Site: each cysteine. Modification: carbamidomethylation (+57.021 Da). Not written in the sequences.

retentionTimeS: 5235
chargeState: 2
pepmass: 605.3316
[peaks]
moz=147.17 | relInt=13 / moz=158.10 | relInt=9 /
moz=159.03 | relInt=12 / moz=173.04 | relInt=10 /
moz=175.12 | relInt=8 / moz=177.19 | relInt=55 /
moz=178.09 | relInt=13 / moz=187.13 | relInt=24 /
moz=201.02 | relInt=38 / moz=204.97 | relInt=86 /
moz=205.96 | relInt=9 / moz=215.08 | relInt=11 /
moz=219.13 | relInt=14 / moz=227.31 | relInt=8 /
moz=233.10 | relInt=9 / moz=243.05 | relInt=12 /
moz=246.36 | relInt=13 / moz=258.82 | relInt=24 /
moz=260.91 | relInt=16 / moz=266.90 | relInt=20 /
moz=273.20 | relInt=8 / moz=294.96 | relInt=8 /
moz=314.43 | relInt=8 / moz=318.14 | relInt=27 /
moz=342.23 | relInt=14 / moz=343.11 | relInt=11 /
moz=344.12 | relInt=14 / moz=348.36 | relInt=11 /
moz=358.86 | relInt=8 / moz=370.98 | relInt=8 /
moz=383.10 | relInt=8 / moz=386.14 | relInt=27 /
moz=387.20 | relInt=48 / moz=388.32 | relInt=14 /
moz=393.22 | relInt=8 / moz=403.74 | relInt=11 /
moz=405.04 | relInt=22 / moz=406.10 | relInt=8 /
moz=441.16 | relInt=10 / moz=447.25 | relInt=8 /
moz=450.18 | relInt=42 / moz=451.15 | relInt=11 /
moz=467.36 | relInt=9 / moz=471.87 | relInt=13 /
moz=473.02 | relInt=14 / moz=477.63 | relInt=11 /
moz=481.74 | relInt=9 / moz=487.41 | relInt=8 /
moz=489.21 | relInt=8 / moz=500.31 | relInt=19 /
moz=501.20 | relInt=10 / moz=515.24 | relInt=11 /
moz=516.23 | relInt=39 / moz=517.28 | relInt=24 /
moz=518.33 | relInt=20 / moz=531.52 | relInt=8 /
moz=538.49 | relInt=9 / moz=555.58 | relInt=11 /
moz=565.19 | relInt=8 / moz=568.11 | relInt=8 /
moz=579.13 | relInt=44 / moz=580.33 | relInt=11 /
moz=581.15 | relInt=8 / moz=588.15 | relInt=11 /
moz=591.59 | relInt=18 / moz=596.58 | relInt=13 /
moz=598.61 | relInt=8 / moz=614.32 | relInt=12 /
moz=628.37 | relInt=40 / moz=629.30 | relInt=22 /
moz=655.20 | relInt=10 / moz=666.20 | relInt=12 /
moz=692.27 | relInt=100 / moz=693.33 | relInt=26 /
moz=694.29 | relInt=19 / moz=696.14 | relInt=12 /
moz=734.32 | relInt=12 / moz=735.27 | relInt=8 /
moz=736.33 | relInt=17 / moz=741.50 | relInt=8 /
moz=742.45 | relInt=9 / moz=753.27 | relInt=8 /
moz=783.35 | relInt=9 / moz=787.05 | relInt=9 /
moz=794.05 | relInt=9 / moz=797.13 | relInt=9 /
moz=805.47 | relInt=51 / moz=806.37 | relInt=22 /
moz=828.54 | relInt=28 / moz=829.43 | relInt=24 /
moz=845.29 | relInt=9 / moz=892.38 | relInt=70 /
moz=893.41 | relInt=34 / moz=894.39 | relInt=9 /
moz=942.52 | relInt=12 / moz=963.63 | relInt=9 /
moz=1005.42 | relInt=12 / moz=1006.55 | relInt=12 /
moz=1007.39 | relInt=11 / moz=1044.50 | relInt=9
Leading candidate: GFLSILEGM[+15.9949]VK, firm
Formula: C55H92N12O16S | Calculated monoisotopic mass: 1208.6475 Da | Backbone bonds with an ion: 8 of 10 | From protein: DAK2 domain fusion protein YloV (HMPREF0389_00868, D6GQ93) | Neutral mass: 1208.649 Da | Order taken from the database: G1-F2, M9-V10
Assigned peaks:
y1	147.17
a2	177.19
b2-H2O	187.13
b2	204.97
b3	318.14
b4-H2O	387.20
b4-H2O isotope	388.32
y3	393.22
b4	405.04
b4 isotope	406.10
y4	450.18
y4 isotope	451.15
y5	579.13
y6	692.27
y6 isotope	693.33
y7	805.47
y7 isotope	806.37
y8	892.38
y8 isotope	893.41
y9	1005.42

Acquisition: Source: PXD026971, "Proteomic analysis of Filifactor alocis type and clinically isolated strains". This one is from Filifactor alocis. The sample: material: cells; medium: fastidious anaerobe agar; time: 3 days; extract: tryptic digest (PreOmics iST). Enzyme: trypsin. The peptide ions were fragmented by HCD; the mass spectrometer was Orbitrap Fusion. MS2 resolution: low (0.5 m/z tolerance).